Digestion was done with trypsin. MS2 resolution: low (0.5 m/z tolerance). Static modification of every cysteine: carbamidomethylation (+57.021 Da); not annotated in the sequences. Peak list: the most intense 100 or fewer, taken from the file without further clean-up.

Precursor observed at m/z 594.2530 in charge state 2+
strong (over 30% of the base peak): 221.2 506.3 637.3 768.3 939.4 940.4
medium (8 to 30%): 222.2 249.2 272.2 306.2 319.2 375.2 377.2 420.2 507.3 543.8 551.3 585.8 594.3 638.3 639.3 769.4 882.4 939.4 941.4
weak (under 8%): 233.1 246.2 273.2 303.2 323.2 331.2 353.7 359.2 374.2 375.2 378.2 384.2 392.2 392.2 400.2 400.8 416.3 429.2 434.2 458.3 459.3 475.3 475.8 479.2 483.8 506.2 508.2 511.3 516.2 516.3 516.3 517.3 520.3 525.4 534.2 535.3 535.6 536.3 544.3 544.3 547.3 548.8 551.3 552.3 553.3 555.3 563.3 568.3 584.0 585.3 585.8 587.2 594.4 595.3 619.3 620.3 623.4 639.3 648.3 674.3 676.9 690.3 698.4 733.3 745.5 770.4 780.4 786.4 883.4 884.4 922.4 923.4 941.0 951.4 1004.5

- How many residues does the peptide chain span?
  10 residues long.

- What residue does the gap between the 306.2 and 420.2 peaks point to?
  The gap equals 114.0 and corresponds to asparagine (N), which has a residue mass of 114.0.

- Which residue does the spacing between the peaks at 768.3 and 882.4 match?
  The match is asparagine (N): gap 114.1, residue mass 114.0.

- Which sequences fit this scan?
  * TFGNMMEMAR, very strong, 99%

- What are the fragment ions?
  221.2 a2+, 246.2 y2+, 249.2 b2+, 306.2 b3+, 319.2 y5++, 377.2 y3+, 378.2 y3+ isotope, 392.2 a4+, 420.2 b4+, 506.3 y4+, 507.3 y4+ isotope, 534.2 b5-NH3+, 543.8 y9++, 551.3 b5+, 619.3 y5-H2O+, 637.3 y5+, 638.3 y5+ isotope, 768.3 y6+, 769.4 y6+ isotope, 882.4 y7+, 883.4 y7+ isotope, 922.4 y8-NH3+, 939.4 y8+, 940.4 y8+ isotope

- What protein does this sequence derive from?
  Protein transport protein BET1 (BET1, P22804), residues 107 to 116.

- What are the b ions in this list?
  b2, b3, b4 and b5.